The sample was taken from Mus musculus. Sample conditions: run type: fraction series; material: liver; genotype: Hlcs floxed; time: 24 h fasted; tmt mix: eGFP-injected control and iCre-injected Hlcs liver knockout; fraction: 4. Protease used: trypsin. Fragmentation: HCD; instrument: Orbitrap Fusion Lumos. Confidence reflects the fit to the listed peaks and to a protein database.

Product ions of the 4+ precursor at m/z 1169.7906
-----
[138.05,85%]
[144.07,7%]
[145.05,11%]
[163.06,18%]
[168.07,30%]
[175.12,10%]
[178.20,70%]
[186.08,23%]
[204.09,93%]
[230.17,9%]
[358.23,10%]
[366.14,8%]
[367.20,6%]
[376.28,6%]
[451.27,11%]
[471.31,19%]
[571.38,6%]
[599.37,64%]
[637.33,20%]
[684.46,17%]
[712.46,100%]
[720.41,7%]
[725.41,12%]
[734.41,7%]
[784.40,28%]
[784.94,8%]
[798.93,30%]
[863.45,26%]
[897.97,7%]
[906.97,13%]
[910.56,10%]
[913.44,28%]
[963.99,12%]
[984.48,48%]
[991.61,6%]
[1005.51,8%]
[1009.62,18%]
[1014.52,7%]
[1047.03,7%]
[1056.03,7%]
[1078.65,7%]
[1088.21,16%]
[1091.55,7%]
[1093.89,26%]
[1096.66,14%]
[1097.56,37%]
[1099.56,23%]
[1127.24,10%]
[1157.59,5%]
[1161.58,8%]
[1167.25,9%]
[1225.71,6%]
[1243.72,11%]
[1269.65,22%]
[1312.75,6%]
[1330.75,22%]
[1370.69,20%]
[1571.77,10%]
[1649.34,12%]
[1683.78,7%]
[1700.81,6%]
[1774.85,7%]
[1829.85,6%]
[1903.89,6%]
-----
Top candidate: [+229.1629]-GAIQIPTVSFSHEESN[+1378.4757]TTALAEFGEYIR selected as M+1
ID confidence: fairly high, 90%
Competing matches: nothing close
Modified residues: a TMT 6/10/11-plex tag on the N-terminus and an N-glycan of composition HexNAc2Hex6 on N16 | Theoretical neutral mass: 4674.1321 Da | Intensity explained: 82% | Protein's organism: Mus musculus | Neutral mass: 4675.133 Da (M+1 peak) | Order taken from the database: G1-A2, P6-T7, T18-A19, G24-E25, Y26-I27
Ion assignments:
-----
[138.05,85%] = HexNAc fragment oxonium
[144.07,7%] = HexNAc fragment oxonium
[145.05,11%] = ?
[163.06,18%] = ?
[168.07,30%] = HexNAc-2H2O oxonium
[175.12,10%] = y1
[178.20,70%] = ?
[186.08,23%] = HexNAc-H2O oxonium
[204.09,93%] = HexNAc oxonium
[230.17,9%] = cleaved tag
[358.23,10%] = b2
[366.14,8%] = HexHexNAc oxonium
[367.20,6%] = ?
[376.28,6%] = ?
[451.27,11%] = y3
[471.31,19%] = b3
[571.38,6%] = a4
[599.37,64%] = b4
[637.33,20%] = y5
[684.46,17%] = a5
[712.46,100%] = b5
[720.41,7%] = ?
[725.41,12%] = b12-H2O 2+
[734.41,7%] = b12 2+
[784.40,28%] = y6
[784.94,8%] = ?
[798.93,30%] = b13 2+
[863.45,26%] = b14 2+
[897.97,7%] = b15-H2O 2+
[906.97,13%] = b15 2+
[910.56,10%] = b7
[913.44,28%] = y7
[963.99,12%] = b16 2+
[984.48,48%] = y8
[991.61,6%] = b8-H2O
[1005.51,8%] = b17-H2O 2+
[1009.62,18%] = b8
[1014.52,7%] = b17 2+
[1047.03,7%] = ?
[1056.03,7%] = b18-H2O 2+
[1078.65,7%] = b9-H2O
[1088.21,16%] = ?
[1091.55,7%] = b19-H2O 2+
[1093.89,26%] = ?
[1096.66,14%] = b9
[1097.56,37%] = y9
[1099.56,23%] = Y0 3+
[1127.24,10%] = ?
[1157.59,5%] = ?
[1161.58,8%] = ?
[1167.25,9%] = Y1 3+
[1225.71,6%] = b10-H2O
[1243.72,11%] = b10
[1269.65,22%] = y11
[1312.75,6%] = b11-H2O
[1330.75,22%] = b11
[1370.69,20%] = y12
[1571.77,10%] = y14
[1649.34,12%] = ?
[1683.78,7%] = y15-NH3
[1700.81,6%] = y15
[1774.85,7%] = ?
[1829.85,6%] = y16
[1903.89,6%] = ?
-----